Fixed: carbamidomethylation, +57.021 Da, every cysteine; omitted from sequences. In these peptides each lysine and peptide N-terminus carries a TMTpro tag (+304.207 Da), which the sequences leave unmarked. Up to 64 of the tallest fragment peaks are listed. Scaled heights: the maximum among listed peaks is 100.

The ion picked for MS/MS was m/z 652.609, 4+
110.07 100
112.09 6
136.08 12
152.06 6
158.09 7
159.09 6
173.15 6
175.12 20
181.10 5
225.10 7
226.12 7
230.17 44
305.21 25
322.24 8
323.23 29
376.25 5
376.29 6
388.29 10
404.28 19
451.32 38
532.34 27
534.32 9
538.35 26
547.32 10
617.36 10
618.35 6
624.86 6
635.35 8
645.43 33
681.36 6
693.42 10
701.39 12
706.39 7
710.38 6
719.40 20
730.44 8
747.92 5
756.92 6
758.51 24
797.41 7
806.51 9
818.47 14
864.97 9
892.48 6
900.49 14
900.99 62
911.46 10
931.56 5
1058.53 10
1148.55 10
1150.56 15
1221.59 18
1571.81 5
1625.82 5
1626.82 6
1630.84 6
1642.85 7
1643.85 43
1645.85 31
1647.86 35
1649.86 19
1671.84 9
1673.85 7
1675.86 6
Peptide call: AQGGTVLPTEPQSEEQLSK
Conf.: 0.90
Formula: C100[13C]14H189N25[15N]4O39 | Share of listed intensity explained: 16% | Protein match: Golgin subfamily B member 1 (GOLGB1, Q14789) | Residues: 116-134 | Taxon: Homo sapiens | Order not shown by the fragments: Q2-G4, P8-L17
What each peak is:
cleaved tag 305.21
b1 376.25
y1 451.32
y2 538.35
b4 618.35
b5-H2O 701.39
b5 719.40
b6 818.47
b7 931.56
Looks chimeric with: KYFNSYTLTGR (3+), giving y1 175.12, y5 547.32, y6 710.38, y7 797.41, y8 911.46, y9 1058.53, y10 1221.59

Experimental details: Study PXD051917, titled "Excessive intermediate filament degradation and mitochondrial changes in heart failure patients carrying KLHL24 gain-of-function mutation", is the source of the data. The origin of the sample is Homo sapiens. The enzyme used for digestion was trypsin. Fragmentation: HCD; instrument: Orbitrap Exploris 480.